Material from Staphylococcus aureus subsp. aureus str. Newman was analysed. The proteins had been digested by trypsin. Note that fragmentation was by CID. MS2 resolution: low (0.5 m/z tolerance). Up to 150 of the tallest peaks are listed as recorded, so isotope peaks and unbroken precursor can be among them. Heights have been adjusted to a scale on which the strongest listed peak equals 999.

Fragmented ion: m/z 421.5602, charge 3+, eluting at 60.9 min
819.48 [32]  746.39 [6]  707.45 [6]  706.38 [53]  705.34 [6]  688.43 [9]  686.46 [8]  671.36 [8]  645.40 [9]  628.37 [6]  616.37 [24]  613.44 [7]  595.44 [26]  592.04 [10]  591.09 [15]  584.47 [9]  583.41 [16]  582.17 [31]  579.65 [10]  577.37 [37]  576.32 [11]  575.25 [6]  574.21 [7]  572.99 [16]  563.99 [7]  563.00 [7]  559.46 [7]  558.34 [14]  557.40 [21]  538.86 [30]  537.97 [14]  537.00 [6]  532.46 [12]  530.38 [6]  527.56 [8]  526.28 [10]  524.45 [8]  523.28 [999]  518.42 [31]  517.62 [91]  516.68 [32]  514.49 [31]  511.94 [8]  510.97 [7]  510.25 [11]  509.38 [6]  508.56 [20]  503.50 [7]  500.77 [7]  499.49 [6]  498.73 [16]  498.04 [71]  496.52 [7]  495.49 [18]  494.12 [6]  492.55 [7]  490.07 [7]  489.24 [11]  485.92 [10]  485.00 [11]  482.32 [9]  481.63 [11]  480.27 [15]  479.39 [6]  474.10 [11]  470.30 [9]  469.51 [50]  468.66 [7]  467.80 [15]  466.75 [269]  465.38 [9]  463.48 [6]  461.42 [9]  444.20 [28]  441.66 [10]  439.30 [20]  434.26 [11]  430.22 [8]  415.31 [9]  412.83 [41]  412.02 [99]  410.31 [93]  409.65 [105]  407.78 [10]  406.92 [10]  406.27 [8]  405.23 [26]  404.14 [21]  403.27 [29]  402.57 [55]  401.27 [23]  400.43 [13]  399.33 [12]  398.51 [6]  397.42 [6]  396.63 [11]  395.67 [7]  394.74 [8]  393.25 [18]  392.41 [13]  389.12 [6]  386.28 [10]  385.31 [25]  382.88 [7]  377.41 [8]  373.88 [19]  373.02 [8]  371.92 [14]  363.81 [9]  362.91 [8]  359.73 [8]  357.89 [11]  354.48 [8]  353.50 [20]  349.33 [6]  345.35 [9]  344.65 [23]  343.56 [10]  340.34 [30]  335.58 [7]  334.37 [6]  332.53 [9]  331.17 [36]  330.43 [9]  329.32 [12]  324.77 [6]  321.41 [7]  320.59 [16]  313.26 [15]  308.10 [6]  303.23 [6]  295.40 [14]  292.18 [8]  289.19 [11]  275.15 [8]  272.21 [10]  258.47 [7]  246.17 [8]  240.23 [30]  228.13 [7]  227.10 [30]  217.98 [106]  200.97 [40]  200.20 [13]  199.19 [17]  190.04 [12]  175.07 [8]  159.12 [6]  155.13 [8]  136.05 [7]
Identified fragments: b2 at 217.98, b3 at 331.17, y3 at 405.23, y3 isotope at 406.27, y7++ at 410.31, b4 at 444.20, y8++ at 466.75, y9++ at 523.28, b5 at 557.40, y5 at 577.37, y6 at 706.38, y6 isotope at 707.45, y7 at 819.48
Call: GC[Carbamidomethyl]LLIEGDHLK[Label:13C(6)15N(2)]
Est. probability: 0.99
Theoretical neutral mass: 1261.6580 Da
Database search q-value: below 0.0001
Observed mass: 1261.659 Da